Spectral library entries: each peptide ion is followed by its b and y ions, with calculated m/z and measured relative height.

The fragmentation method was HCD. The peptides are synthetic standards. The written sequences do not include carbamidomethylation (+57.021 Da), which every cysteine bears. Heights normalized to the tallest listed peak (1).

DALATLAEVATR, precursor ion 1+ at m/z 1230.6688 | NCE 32
175.119; 0.45 (y1)
300.155; 0.10 (b3)
347.204; 0.07 (y3)
371.193; 0.09 (b4)
446.272; 0.44 (y4)
472.240; 0.18 (b5)
585.324; 0.07 (b6)
656.361; 0.15 (b7)
785.404; 0.16 (b8)
1115.642; 1.00 (y11)

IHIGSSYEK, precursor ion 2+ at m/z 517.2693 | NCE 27
147.113; 0.06 (y1)
251.150; 0.65 (b2)
364.234; 0.19 (b3)
460.727; 0.93 (y8^2+)
613.283; 0.02 (y5)
670.304; 0.41 (y6)
783.388; 1.00 (y7)
887.426; 0.03 (b8)
920.447; 0.04 (y8)

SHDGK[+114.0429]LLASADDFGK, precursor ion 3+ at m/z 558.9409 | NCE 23
147.113; 0.03 (y1)
204.134; 0.03 (y2)
225.098; 0.15 (b2)
320.146; 0.05 (b5^2+)
340.125; 0.04 (b3)
351.203; 0.10 (y3)
370.167; 0.06 (y7^2+)
376.688; 0.32 (b6^2+)
405.685; 0.07 (y8^2+)
433.230; 0.82 (b7^2+)
462.227; 0.08 (y9^2+)
466.230; 0.05 (y4)
468.749; 0.61 (b8^2+)
512.265; 0.16 (b9^2+)
518.769; 0.01 (y10^2+)
547.783; 0.06 (b10^2+)
581.257; 0.15 (y5)
605.297; 0.02 (b11^2+)
639.284; 0.14 (b5)
652.294; 0.26 (y6)
662.810; 0.07 (b12^2+)
668.349; 0.02 (y12^2+)
725.862; 0.12 (y13^2+)
736.344; 0.02 (b13^2+)
739.326; 0.85 (y7)
752.369; 0.26 (b6)
764.855; 0.02 (b14^2+)
810.363; 1.00 (y8)
865.453; 0.08 (b7)
923.447; 0.21 (y9)
936.490; 0.03 (b8)
1036.531; 0.03 (y10)

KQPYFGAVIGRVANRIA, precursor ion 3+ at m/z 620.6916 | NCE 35
257.161; 0.07 (b2)
570.354; 0.01 (y11^2+)
598.865; 0.09 (y12^2+)
609.343; 0.03 (b11^2+)
672.399; 0.10 (y13^2+)
753.931; 0.07 (y14^2+)
802.457; 1.00 (y15^2+)
866.486; 0.05 (y16^2+)

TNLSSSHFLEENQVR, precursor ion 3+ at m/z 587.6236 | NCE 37
175.119; 0.27 (y1)
216.098; 0.98 (b2)
274.187; 0.08 (y2)
329.182; 0.04 (b3)
402.246; 0.07 (y3)
516.289; 0.31 (y4)
586.296; 0.33 (y9^2+)
623.291; 0.01 (b11^2+)
629.812; 0.09 (y10^2+)
645.331; 0.40 (y5)
673.328; 0.11 (y11^2+)
716.844; 0.24 (y12^2+)
773.386; 0.14 (y13^2+)
774.374; 0.64 (y6)
830.408; 0.03 (y14^2+)
887.458; 1.00 (y7)
1034.526; 0.97 (y8)
1171.585; 0.11 (y9)
1258.617; 0.05 (y10)
1345.650; 0.04 (y11)
1432.682; 0.03 (y12)

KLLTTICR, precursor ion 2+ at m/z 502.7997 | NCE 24
175.119; 0.04 (y1)
242.186; 0.19 (b2)
335.150; 0.03 (y2)
355.270; 0.15 (b3)
382.210; 0.02 (y6^2+)
438.752; 0.01 (y7^2+)
448.234; 0.06 (y3)
456.318; 0.04 (b4)
549.281; 0.20 (y4)
557.366; 0.02 (b5)
650.329; 0.53 (y5)
670.450; 0.02 (b6)
763.413; 1.00 (y6)
830.480; 0.01 (b7)
876.497; 0.59 (y7)

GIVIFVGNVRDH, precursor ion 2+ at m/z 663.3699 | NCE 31
156.077; 0.39 (y1)
171.113; 0.29 (b2)
270.181; 1.00 (b3)
271.104; 0.05 (y2)
383.265; 0.22 (b4)
398.707; 0.04 (y7^2+)
427.205; 0.06 (y3)
472.241; 0.17 (y8^2+)
526.273; 0.06 (y4)
528.783; 0.24 (y9^2+)
530.334; 0.13 (b5)
578.317; 0.09 (y10^2+)
629.402; 0.02 (b6)
640.316; 0.11 (y5)
697.338; 0.87 (y6)
796.406; 0.65 (y7)
943.474; 0.97 (y8)
1056.558; 0.37 (y9)
1155.627; 0.04 (y10)
1170.663; 0.03 (b11)

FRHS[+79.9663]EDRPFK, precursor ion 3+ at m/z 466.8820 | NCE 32
147.113; 0.69 (y1)
221.121; 0.33 (b3^2+)
274.171; 0.35 (y4^2+)
294.181; 0.19 (y2)
304.177; 0.47 (b2)
304.621; 0.03 (b4^2+)
331.685; 1.00 (y5^2+)
391.234; 0.20 (y3)
396.206; 0.11 (y6^2+)
426.655; 0.04 (b6^2+)
441.236; 0.38 (b3)
547.335; 0.17 (y4)
548.235; 0.05 (y8^2+)
553.232; 0.03 (b8^2+)
626.767; 0.07 (b9^2+)
662.362; 0.24 (y5)
791.405; 0.09 (y6)

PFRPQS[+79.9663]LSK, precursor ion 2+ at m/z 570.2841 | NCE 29
147.113; 0.76 (y1)
234.145; 1.00 (y2)
245.128; 0.14 (b2)
313.674; 0.04 (b5^2+)
347.229; 0.28 (y3)
401.230; 0.91 (b3)
514.227; 0.11 (y4)
626.341; 0.28 (b5)
739.339; 0.34 (y6)
993.455; 0.10 (b8)
1042.508; 0.07 (y8)

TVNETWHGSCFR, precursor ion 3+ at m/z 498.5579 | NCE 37
175.119; 0.14 (y1)
201.123; 0.17 (b2)
322.187; 0.04 (y2)
382.169; 0.43 (y6^2+)
475.208; 0.07 (y7^2+)
482.218; 0.03 (y3)
525.732; 0.05 (y8^2+)
569.250; 0.12 (y4)
590.254; 0.03 (y9^2+)
626.271; 1.00 (y5)
647.275; 0.08 (y10^2+)
763.330; 0.74 (y6)
949.410; 0.23 (y7)
1050.457; 0.14 (y8)

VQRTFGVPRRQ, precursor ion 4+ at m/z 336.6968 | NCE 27
356.714; 0.07 (y6^2+)
372.884; 0.33 (y9^3+)
415.571; 1.00 (y10^3+)
430.248; 0.04 (y7^2+)
480.772; 0.05 (y8^2+)

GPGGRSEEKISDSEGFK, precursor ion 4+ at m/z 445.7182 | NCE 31
147.113; 0.18 (y1)
155.081; 0.11 (b2)
294.181; 0.03 (y2)
351.203; 0.13 (y3)
441.714; 0.05 (y8^2+)
449.723; 0.01 (b9^2+)
477.223; 0.02 (b14^3+)
480.245; 0.04 (y4)
505.761; 0.03 (y9^2+)
506.265; 0.02 (b10^2+)
523.590; 0.04 (y14^3+)
542.597; 1.00 (y15^3+)
567.277; 0.13 (y5)
570.283; 0.05 (y10^2+)
574.948; 0.06 (y16^3+)
607.294; 0.01 (b12^2+)
678.320; 0.02 (y12^2+)
682.304; 0.08 (y6)
715.331; 0.04 (b14^2+)
769.336; 0.31 (y7)
770.343; 0.12 (b8)
882.420; 0.08 (y8)

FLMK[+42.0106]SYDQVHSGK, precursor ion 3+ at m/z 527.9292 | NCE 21
261.160; 0.18 (b2)
291.166; 0.02 (y3)
328.180; 0.01 (y6^2+)
385.693; 0.02 (y7^2+)
428.225; 0.04 (y4)
467.225; 0.03 (y8^2+)
510.741; 0.11 (y9^2+)
527.294; 0.33 (y5)
562.306; 0.02 (b4)
595.794; 0.20 (y10^2+)
655.352; 0.02 (y6)
661.314; 1.00 (y11^2+)
717.856; 0.14 (y12^2+)
1020.474; 0.05 (y9)